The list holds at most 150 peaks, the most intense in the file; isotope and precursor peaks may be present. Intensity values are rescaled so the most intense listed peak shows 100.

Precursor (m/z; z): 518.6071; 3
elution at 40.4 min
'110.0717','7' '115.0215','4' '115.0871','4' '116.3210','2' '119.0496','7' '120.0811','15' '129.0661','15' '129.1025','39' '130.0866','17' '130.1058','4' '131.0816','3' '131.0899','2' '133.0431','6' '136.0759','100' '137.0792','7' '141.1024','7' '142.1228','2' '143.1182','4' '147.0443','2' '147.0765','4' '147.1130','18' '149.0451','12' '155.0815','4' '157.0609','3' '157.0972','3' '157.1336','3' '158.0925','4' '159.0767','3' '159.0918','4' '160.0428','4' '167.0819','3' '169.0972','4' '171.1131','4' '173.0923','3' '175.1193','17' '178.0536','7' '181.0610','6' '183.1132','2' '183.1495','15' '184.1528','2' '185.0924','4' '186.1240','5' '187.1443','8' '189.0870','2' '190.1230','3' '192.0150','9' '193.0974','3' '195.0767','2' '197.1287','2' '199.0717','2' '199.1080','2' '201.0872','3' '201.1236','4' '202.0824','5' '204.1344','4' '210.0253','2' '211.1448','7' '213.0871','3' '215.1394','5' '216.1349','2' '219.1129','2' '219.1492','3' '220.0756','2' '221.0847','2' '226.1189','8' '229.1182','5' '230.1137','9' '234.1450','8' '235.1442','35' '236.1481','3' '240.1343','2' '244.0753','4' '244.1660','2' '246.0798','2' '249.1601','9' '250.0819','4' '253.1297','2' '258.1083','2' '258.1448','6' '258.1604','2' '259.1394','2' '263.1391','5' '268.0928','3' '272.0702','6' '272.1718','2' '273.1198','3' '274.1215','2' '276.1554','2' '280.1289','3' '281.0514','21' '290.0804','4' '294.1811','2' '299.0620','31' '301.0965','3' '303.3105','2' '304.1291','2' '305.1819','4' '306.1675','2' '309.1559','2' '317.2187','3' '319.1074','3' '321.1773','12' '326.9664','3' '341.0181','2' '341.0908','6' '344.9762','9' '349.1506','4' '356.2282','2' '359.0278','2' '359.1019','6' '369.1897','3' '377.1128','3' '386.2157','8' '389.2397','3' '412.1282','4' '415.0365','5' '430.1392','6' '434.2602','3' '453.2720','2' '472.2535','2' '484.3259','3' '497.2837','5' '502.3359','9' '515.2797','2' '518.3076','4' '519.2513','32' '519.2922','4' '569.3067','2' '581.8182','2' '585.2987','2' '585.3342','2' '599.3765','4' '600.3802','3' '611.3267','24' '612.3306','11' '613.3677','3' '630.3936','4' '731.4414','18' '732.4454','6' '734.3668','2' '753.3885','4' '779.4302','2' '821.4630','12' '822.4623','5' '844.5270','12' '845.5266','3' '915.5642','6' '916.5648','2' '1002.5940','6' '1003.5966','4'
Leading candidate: YVEC(cam)SALTQK(cam)GLK - more likely than not
Peak assignments:
- y1, 147.1130
- y3, 317.2187
- y4, 502.3359
- y5, 630.3936
- y6, 731.4414
- y7, 844.5270
- y8, 915.5642
- y9, 1002.5940
- y10++, 581.8182
- b2, 263.1391
- y1-H2O, 129.1025
- y1-NH3, 130.0866
- y4-H2O, 484.3259
- y5-NH3, 613.3677
- a2, 235.1442
- internal-C(cam)SA-H2O, 301.0965
- internal-C(cam)SA, 319.1074
- internal-K(cam)GL, 356.2282
- internal-EC(cam)S-H2O, 359.1019
- internal-EC(cam)S, 377.1128
- internal-TQK(cam)G, 472.2535
- imm C(cam), 133.0431
- imm Y, 136.0759
- y1-H2O isotope, 130.1058
- y1-NH3 isotope, 131.0899
- imm Y isotope, 137.0792
- a2 isotope, 236.1481
- y6 isotope, 732.4454
- y7 isotope, 845.5266
- y8 isotope, 916.5648
- y9 isotope, 1003.5966

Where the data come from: The sample derives from Mus musculus. Sample details: strain: C57BL/6J; material: isolated lung alveolar type 2 cells; genotype: Sftpc I73T knock-in (I73T/CreERT). For digestion, trypsin was used. Instrument: Q Exactive HF (fragmentation by HCD).